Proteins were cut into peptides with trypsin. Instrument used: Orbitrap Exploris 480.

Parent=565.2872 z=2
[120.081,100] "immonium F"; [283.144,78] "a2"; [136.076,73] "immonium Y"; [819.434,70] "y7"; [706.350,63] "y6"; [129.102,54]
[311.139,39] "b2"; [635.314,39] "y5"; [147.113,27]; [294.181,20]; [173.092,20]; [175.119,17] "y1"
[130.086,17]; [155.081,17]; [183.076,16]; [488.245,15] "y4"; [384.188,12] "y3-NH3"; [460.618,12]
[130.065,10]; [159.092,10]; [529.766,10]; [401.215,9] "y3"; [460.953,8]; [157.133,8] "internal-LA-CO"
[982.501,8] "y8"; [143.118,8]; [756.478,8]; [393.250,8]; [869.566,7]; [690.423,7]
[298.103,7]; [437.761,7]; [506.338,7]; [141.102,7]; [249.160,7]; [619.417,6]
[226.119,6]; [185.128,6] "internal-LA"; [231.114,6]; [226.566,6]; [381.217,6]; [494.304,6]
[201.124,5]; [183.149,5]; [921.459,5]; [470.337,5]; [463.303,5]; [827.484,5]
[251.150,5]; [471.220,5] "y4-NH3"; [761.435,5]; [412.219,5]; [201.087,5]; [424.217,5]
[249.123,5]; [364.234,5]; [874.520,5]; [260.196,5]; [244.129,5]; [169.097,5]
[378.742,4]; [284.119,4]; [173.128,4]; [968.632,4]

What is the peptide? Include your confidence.
#1 FYLAFSPER	confident